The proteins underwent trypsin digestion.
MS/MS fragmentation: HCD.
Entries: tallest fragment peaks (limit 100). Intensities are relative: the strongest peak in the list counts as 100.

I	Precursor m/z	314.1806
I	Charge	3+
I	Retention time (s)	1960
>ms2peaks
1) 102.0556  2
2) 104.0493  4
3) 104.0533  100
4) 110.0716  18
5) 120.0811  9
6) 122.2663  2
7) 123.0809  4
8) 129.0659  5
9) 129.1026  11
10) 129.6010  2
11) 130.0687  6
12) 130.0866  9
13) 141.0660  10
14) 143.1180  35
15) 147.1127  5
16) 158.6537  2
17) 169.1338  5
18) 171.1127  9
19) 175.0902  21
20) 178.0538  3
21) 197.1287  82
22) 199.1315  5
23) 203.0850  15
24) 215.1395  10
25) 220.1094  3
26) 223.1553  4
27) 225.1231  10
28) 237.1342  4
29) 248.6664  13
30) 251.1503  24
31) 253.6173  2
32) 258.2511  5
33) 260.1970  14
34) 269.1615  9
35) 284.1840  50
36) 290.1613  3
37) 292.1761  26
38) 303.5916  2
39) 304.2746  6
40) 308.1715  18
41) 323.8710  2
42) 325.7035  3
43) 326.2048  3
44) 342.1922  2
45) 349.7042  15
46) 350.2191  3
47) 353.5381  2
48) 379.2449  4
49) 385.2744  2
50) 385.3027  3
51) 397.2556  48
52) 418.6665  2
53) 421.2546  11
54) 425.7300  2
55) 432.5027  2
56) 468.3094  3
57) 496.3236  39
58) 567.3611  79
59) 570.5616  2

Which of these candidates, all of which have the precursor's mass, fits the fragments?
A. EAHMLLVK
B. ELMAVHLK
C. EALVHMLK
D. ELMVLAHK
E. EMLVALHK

(B)

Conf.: secure
Labelled peaks: 104.0533 imm. M; 567.3611 y5; 284.1840 y5++; 397.2556 y3; 496.3236 y4; 143.1180 int AV-CO; 251.1503 int HL; 175.0902 int MA-CO; 308.1715 int AVH; 110.0716 imm. H; 349.7042 y6++; 203.0850 int MA; 260.1970 y2; 248.6664 y4++; 421.2546 int AVHL; 129.1026 y1-H2O; 215.1395 a2; 225.1231 b2-H2O; 130.0866 y1-NH3; 171.1127 int AV; 199.1315 y3++; 147.1127 y1; 237.1342 int VH; 379.2449 y3-H2O; 223.1553 int HL-CO; 350.2191 int VHL; 102.0556 a1